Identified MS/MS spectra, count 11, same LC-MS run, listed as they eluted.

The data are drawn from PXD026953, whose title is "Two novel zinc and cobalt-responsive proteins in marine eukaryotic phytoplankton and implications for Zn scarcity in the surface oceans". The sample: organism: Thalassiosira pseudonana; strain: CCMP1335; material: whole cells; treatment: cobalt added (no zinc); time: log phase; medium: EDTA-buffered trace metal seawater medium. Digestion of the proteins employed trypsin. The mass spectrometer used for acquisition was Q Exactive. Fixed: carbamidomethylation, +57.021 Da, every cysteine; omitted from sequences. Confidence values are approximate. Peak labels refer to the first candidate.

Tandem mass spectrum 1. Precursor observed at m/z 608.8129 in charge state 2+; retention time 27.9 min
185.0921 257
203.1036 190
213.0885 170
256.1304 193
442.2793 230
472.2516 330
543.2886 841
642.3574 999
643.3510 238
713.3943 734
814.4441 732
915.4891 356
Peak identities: 472.2516 is y4+, 543.2886 is y5+, 642.3574 is y6+, 713.3943 is y7+, 814.4441 is y8+, 915.4891 is y9+, 213.0885 is b2-H2O+, 203.1036 is a2+
Hits:
  ETATTAVAPAER, 0.99

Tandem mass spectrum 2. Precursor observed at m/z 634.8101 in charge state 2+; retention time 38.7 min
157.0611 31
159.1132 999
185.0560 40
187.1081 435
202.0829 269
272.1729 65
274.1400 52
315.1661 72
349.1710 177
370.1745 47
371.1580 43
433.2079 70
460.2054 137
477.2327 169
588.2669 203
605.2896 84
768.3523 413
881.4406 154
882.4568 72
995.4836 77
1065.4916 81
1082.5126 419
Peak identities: 349.1710 is y3+, 477.2327 is y4+, 605.2896 is y5+, 768.3523 is y6+, 881.4406 is y7+, 995.4836 is y8+, 1082.5126 is y9+, 187.1081 is b2+, 274.1400 is b3+, 460.2054 is y4-NH3+, 588.2669 is y5-NH3+, 1065.4916 is y9-NH3+, 370.1745 is b4-H2O+, 371.1580 is b4-NH3+, 159.1132 is a2+, 202.0829 is int. SN, 315.1661 is int. SNL
Hits:
  SVSNLYQQSDK, 0.99

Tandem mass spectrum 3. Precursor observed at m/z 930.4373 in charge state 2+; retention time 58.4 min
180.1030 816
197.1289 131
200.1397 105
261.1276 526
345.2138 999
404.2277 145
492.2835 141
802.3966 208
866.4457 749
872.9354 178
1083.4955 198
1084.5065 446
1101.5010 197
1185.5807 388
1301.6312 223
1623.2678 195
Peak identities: 345.2138 is y3+, 492.2835 is y4+, 866.4457 is y7+, 1084.5065 is y9+, 1185.5807 is y10+, 261.1276 is b2+, 197.1289 is b2-CH4SO+
Hits:
  LM(ox)GQTQTM(ox)APYNFPTK, 0.90

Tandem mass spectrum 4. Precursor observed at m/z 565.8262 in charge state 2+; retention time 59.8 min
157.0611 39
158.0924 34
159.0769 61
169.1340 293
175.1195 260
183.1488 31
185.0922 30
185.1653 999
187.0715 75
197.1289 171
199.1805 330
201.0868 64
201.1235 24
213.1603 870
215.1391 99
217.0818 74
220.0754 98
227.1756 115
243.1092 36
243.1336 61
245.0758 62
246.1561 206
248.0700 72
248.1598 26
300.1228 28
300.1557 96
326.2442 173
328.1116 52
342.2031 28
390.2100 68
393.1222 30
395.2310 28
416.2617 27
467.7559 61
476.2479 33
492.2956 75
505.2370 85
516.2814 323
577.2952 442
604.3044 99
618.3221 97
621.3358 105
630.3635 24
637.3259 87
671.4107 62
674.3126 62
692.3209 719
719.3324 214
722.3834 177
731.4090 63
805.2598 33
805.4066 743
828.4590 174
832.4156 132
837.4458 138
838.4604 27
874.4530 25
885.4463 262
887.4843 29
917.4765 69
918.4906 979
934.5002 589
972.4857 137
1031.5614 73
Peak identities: 175.1195 is y1+, 246.1561 is y2+, 476.2479 is y4+, 577.2952 is y5+, 692.3209 is y6+, 805.4066 is y7+, 918.4906 is y8+, 213.1603 is b2+, 326.2442 is b3+, 158.0924 is y1-NH3+, 674.3126 is y6-H2O+, 185.1653 is a2+, 199.1805 is int. II-CO, 201.0868 is int. EA, 217.0818 is int. DT, 227.1756 is int. II, 342.2031 is int. IID
Hits:
  VIIIDTTEAR, 0.99
Apparently also in the isolation window: CSYTEAFVR (2+), giving 248.0700 is b2+, 492.2956 is y4+, 621.3358 is y5+, 722.3834 is y6+, 885.4463 is y7+, 972.4857 is y8+

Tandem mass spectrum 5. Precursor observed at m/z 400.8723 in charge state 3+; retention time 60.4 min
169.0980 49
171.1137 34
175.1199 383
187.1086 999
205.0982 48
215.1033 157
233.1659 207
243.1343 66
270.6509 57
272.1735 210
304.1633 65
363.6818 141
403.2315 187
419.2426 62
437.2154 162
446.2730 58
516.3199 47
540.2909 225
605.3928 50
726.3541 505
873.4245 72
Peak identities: 175.1199 is y1+, 304.1633 is y2+, 403.2315 is y3+, 540.2909 is y4+, 270.6509 is y4++, 726.3541 is y6+, 363.6818 is y6++, 873.4245 is y7+, 437.2154 is y7++, 215.1033 is b2+, 187.1086 is a2+, 205.0982 is int. FG
Hits:
  DVLFGEHVER, 0.99

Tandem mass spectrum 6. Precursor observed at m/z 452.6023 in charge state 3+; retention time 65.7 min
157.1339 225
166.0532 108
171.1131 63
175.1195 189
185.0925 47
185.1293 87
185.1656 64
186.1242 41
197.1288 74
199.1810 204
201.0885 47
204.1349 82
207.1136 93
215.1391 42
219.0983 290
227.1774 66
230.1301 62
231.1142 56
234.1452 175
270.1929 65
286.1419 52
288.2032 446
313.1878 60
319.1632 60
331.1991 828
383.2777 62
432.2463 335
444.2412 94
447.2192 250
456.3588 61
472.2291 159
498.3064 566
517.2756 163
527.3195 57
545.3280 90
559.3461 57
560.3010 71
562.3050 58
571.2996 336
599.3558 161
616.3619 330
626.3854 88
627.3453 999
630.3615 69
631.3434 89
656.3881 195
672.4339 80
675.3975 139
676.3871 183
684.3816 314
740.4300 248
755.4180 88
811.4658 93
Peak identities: 234.1452 is y2+, 331.1991 is y3+, 432.2463 is y4+, 545.3280 is y5+, 616.3619 is y6+, 270.1929 is b2+, 383.2777 is b3+, 498.3064 is b4+, 627.3453 is b5+, 740.4300 is b6+, 811.4658 is b7+, 313.1878 is y3-H2O+, 527.3195 is y5-H2O+, 599.3558 is a5+, 157.1339 is int. IA-CO, 185.0925 is int. PS, 185.1293 is int. IA, 197.1288 is int. IT-H2O, 199.1810 is int. II-CO, 215.1391 is int. IT, 227.1774 is int. II, 286.1419 is int. TPS
Hits:
  RIIDEIAITPSK, 0.99

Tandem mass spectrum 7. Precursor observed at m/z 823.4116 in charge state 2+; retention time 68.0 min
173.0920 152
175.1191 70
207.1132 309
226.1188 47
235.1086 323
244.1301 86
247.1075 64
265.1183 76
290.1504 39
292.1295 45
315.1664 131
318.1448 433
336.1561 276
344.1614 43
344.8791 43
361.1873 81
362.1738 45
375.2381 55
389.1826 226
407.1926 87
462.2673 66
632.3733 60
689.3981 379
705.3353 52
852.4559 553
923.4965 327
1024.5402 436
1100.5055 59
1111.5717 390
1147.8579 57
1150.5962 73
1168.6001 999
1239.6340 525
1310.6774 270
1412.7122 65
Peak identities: 175.1191 is y1+, 375.2381 is y3+, 462.2673 is y4+, 632.3733 is y6+, 689.3981 is y7+, 852.4559 is y8+, 923.4965 is y9+, 1024.5402 is y10+, 1111.5717 is y11+, 1168.6001 is y12+, 1239.6340 is y13+, 1310.6774 is y14+, 235.1086 is b2+, 336.1561 is b3+, 407.1926 is b4+, 1150.5962 is y12-H2O+, 318.1448 is b3-H2O+, 389.1826 is b4-H2O+, 207.1132 is a2+, 173.0920 is int. TA, 226.1188 is int. TAA-H2O, 244.1301 is int. TAA, 247.1075 is int. YT-H2O, 265.1183 is int. YT, 292.1295 is int. AYG, 315.1664 is int. GAVS
Hits:
  AYTAAGSTAYGAVSSIR, 0.99

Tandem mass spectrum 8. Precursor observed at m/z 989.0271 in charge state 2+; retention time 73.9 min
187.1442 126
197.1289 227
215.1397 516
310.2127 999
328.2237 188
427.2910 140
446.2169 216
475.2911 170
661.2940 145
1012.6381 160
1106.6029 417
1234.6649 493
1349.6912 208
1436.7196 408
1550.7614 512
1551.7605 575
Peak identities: 475.2911 is y5+, 1106.6029 is y11+, 1234.6649 is y13+, 1349.6912 is y14+, 1436.7196 is y15+, 1550.7614 is y16+, 215.1397 is b2+, 328.2237 is b3+, 427.2910 is b4+, 197.1289 is b2-H2O+, 310.2127 is b3-H2O+, 187.1442 is a2+, 1551.7605 is y16+ M+1
Hits:
  ITIVNSDGATTSQTLSAGLK, 0.90

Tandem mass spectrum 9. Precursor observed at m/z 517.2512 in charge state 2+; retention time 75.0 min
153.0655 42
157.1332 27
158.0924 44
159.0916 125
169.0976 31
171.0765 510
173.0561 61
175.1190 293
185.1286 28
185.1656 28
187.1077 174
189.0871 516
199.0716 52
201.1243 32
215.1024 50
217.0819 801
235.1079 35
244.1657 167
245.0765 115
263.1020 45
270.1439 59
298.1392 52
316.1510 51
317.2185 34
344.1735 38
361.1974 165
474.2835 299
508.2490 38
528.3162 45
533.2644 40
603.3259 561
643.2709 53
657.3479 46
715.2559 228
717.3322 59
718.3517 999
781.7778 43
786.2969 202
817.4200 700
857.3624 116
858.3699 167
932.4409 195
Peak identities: 175.1190 is y1+, 361.1974 is y2+, 474.2835 is y3+, 603.3259 is y4+, 718.3517 is y5+, 817.4200 is y6+, 932.4409 is y7+, 217.0819 is b2+, 316.1510 is b3+, 158.0924 is y1-NH3+, 344.1735 is y2-NH3+, 199.0716 is b2-H2O+, 298.1392 is b3-H2O+, 189.0871 is a2+, 508.2490 is precursor-H2O++, 187.1077 is int. DV-CO, 215.1024 is int. DV, 245.0765 is int. DE, 159.0916 is Imm-W
Hits:
  TDVDELWR, 0.99

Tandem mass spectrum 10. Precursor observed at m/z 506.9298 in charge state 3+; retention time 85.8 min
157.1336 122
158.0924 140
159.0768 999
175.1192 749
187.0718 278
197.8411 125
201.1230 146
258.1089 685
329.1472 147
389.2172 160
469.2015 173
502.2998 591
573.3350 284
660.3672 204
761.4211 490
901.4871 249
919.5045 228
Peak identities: 175.1192 is y1+, 389.2172 is y3+, 502.2998 is y4+, 573.3350 is y5+, 660.3672 is y6+, 761.4211 is y7+, 159.0768 is b2+, 158.0924 is y1-NH3+, 901.4871 is y9-H2O+, 469.2015 is b6-H2O+, 187.0718 is int. AD, 201.1230 is int. IS, 258.1089 is int. AAD, 329.1472 is int. AADA
Hits:
  SAADAAISATSALVDR, 0.90

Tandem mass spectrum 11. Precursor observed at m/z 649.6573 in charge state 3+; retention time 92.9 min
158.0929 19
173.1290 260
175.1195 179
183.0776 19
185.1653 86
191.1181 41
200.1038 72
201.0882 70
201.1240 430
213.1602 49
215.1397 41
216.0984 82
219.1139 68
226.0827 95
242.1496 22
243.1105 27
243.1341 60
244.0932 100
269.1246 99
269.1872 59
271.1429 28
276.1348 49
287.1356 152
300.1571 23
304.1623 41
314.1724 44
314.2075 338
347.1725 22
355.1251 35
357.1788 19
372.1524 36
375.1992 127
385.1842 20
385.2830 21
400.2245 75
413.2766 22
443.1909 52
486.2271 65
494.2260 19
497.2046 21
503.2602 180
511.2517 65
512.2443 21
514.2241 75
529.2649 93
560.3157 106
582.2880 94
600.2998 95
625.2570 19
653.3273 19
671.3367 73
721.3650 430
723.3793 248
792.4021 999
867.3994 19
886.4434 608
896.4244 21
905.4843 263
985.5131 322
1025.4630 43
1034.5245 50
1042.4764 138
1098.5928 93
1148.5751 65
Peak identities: 175.1195 is y1+, 304.1623 is y2+, 375.1992 is y3+, 503.2602 is y4+, 721.3650 is y6+, 792.4021 is y7+, 905.4843 is y8+, 1034.5245 is y9+, 1148.5751 is y10+, 287.1356 is b3+, 400.2245 is b4+, 529.2649 is b5+, 600.2998 is b6+, 671.3367 is b7+, 1042.4764 is b10+, 158.0929 is y1-NH3+, 486.2271 is y4-NH3+, 886.4434 is y16-NH3++, 269.1246 is b3-H2O+, 511.2517 is b5-H2O+, 582.2880 is b6-H2O+, 653.3273 is b7-H2O+, 1025.4630 is b10-NH3+, 183.0776 is int. EA-H2O, 191.1181 is int. AF-CO, 200.1038 is int. AQ, 201.0882 is int. EA, 215.1397 is int. LE-CO, 216.0984 is int. SQ, 219.1139 is int. AF, 226.0827 is int. NE-H2O, 242.1496 is int. QL, 243.1105 is int. QN, 243.1341 is int. LE, 244.0932 is int. NE, 271.1429 is int. AAQ, 276.1348 is int. FQ, 314.1724 is int. LEA, 347.1725 is int. AFQ, 357.1788 is int. NEI, 372.1524 is int. QNE, 385.1842 is int. AAQN, 443.1909 is int. AQNE
Hits:
  ASQLEAAQNEIAAFQAER, 0.98